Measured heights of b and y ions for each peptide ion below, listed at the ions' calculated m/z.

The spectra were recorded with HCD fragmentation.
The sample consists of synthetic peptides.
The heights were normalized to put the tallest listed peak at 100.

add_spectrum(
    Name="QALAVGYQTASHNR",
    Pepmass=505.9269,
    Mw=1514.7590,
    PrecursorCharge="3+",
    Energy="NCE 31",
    productMz=np.array([175.119,200.103,213.614,257.130,289.162,292.649,313.187,343.172,384.224,407.202,426.221,488.733,513.253,517.244,540.314,566.778,584.290,602.297,685.338,703.377,813.396,831.436,976.460,1033.481,1132.549,1203.587]),
    ab=np.array([13,5,1,1,5,1,1,4,100,8,3,2,11,16,2,7,9,6,24,1,10,1,3,4,1,1]),
    label=["y1","b2","y3++","y4++","y2","y5++","b3","y6++","b4","y7++","y3","y8++","y4","y9++","b6","y10++","y5","y11++","y6","b7","y7","b8","y8","y9","y10","y11"]
)

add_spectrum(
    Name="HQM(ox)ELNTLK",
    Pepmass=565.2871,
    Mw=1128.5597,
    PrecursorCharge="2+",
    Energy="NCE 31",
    productMz=np.array([147.113,260.197,266.125,361.245,385.169,432.728,435.692,496.758,542.203,588.372,655.287,717.414,769.330,864.450,870.377,983.461,992.508]),
    ab=np.array([100,31,37,5,5,10,14,8,11,13,11,22,19,19,21,8,11]),
    label=["y1","y2","b2","y3","b6++","y7++","b7++","y8++","b4","y5","b5","y6","b6","y7","b7","b8","y8"]
)

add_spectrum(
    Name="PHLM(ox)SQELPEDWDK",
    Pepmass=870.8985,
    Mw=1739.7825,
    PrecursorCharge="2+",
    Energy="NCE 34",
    productMz=np.array([147.113,235.119,262.140,348.203,448.219,495.238,563.246,710.329,740.332,789.341,839.372,902.425,952.456,1246.559,1293.578]),
    ab=np.array([36,100,24,21,29,7,14,10,10,75,19,11,23,22,9]),
    label=["y1","b2","y2","b3","y3","b4","y4","b6","b12++","y6","b7","y7","b8","y10","b11"]
)

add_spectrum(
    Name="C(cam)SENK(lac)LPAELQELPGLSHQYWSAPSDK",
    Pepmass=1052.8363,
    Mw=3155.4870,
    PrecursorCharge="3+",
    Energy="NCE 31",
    productMz=np.array([147.113,262.140,349.172,446.225,517.262,604.294,691.272,786.876,790.373,792.882,843.418,907.939,953.436,969.977,971.968,1028.510,1081.495,1101.488,1128.550,1177.077,1233.619,1305.586,1333.677,1418.670,1475.691,1572.744,1685.828]),
    ab=np.array([4,1,4,34,13,11,2,33,7,8,15,6,3,3,1,10,5,3,11,100,43,5,3,4,1,27,2]),
    label=["y1","y2","y3","y4","y5","y6","b5","y14++","y7","b13++","y15++","y16++","y8","b17++","y17++","y18++","y9","b9","y20++","y21++","y22++","y11","y23++","y12","y13","y14","y15"]
)

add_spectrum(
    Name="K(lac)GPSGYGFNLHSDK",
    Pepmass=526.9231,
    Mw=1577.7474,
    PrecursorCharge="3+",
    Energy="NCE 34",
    productMz=np.array([147.113,243.619,258.145,262.140,300.161,349.172,355.198,357.182,430.717,442.230,459.227,486.231,499.251,540.759,569.270,599.315,612.786,661.312,662.314,689.823,713.358,719.336,860.426,866.404,917.448,980.447,1080.511,1137.532,1224.564]),
    ab=np.array([54,6,67,30,8,76,9,18,12,5,18,89,47,13,16,33,24,41,24,19,74,19,30,5,100,5,20,45,66]),
    label=["y1","y4++","b2","y2","y5++","y3","b3","y6++","y7++","b4","y8++","y4","b5","y9++","y10++","y5","y11++","y12++","b6","y13++","y6","b7","y7","b8","y8","b9","y9","y10","y11"]
)

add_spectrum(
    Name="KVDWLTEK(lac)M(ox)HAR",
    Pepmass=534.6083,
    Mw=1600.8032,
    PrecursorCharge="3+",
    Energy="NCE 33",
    productMz=np.array([175.119,192.111,228.171,246.156,265.629,343.198,365.687,383.215,430.208,480.732,529.277,530.250,536.787,537.274,630.314,642.361,678.834,687.827,730.366,737.361,743.409,859.409,872.451,960.457,1072.567,1073.541]),
    ab=np.array([44,13,17,48,9,23,25,71,7,41,33,43,2,27,26,25,8,33,39,17,5,46,16,100,6,35]),
    label=["y1","y3++","b2","y2","y4++","b3","y5++","y3","y6++","y7++","b4","y4","b8++","y8++","y9++","b5","b10++","y10++","y5","y11++","b6","y6","b7","y7","b8","y8"]
)

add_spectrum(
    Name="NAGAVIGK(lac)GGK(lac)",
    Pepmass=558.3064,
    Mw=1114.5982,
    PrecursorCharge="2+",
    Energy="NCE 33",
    productMz=np.array([186.087,243.109,276.155,314.146,333.177,413.214,449.243,583.320,783.436,802.467,930.525,1001.563]),
    ab=np.array([100,27,28,20,5,3,17,5,4,3,84,59]),
    label=["b2","b3","y2","b4","y3","b5","b10++","b7","b8","y7","y9","y10"]
)